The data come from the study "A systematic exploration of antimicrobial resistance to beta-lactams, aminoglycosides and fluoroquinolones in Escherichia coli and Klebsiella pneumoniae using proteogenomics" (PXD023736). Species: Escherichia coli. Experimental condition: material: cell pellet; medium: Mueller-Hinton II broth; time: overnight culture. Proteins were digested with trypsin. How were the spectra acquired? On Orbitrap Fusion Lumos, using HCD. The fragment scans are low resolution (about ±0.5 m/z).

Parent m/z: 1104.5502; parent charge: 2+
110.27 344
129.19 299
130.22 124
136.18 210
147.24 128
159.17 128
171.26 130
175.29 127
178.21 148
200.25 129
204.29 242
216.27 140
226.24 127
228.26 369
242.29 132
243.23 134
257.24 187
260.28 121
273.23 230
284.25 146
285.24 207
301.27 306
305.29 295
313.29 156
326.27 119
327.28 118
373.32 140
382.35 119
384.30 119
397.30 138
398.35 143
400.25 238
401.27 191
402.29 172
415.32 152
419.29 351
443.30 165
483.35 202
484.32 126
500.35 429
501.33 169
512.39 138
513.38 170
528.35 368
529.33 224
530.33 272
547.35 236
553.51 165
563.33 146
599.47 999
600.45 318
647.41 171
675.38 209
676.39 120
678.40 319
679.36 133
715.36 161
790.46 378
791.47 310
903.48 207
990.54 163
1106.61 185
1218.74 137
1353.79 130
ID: LNYHFDISDIAQLMQNTGK
Match probability: 90%
PTMs: none | Molecular formula: C97H150N26O31S | Monoisotopic mass: 2207.0681 Da | Precursor error: +8.0 ppm | Bond coverage: 12 of 18 | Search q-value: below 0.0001 | Protein: Protein YiiM (yiiM, P32157) | Residues: 123-141 | Observed mass: 2207.086 Da | Residues the ladder does not order: L1-N2, Y3-H4, S8-D9, I10-L13
Explained peaks:
m/z 110.27: H immonium
m/z 129.19: y1-H2O
m/z 136.18: Y immonium
m/z 147.24: y1
m/z 200.25: a2
m/z 204.29: y2
m/z 228.26: b2
m/z 305.29: y3
m/z 373.32: b3-H2O
m/z 419.29: y4
m/z 500.35: a4
m/z 528.35: b4
m/z 530.33: y5-NH3
m/z 547.35: y5
m/z 553.51: b9^2+
m/z 647.41: a5
m/z 675.38: b5
m/z 676.39: b5 M+1
m/z 678.40: y6
m/z 679.36: y6 M+1
m/z 790.46: b6
m/z 903.48: b7
m/z 990.54: b8 or y9
m/z 1218.74: y11 or b10